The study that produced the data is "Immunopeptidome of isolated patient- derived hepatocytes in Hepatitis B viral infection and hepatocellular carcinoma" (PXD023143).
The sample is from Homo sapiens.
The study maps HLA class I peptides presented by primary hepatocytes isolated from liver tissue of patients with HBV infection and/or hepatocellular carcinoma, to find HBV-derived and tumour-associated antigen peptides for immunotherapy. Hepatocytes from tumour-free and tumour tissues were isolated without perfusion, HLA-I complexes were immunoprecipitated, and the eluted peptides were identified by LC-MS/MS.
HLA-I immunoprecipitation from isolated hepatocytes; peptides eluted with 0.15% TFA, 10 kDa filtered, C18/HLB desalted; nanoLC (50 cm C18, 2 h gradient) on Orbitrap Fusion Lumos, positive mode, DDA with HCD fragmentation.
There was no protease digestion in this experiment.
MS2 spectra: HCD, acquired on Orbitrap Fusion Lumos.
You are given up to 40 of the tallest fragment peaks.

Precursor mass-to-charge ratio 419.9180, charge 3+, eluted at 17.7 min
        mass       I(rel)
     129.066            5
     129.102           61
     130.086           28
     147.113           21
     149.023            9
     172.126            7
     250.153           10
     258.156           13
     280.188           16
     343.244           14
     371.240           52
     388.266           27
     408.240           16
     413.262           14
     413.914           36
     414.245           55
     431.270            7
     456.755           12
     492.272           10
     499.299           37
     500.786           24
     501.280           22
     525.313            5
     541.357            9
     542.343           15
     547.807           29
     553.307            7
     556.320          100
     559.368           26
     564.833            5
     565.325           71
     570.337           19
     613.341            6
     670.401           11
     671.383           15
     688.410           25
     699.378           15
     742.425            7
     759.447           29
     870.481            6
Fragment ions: 147.113 (y1), 559.368 (y5), 280.188 (y5 2+), 688.410 (y6), 759.447 (y7), 258.156 (b2), 371.240 (b3), 499.299 (b4), 250.153 (b4 2+), 570.337 (b5), 699.378 (b6), 456.755 (b8 2+), 492.272 (b9 2+), 556.320 (b10 2+), 129.102 (y1-H2O), 130.086 (y1-NH3), 542.343 (y5-NH3), 670.401 (y6-H2O), 671.383 (y6-NH3), 742.425 (y7-NH3), 870.481 (y8-NH3), 553.307 (b5-NH3), 547.807 (b10-NH3 2+), 343.244 (a3), 413.914 (p-H2O 3+), 414.245 (p-NH3 3+), 413.262 (internal GRAK)
Proposed peptide: RTLQAEGRAKK (confident, 99%)
PTMs: none
Share of listed intensity explained: 76%
Backbone bonds with an ion: 8 of 10
Species: Homo sapiens
Measured neutral mass: 1256.732 Da
Residues whose order the peaks leave open: R1-T2, G7-R8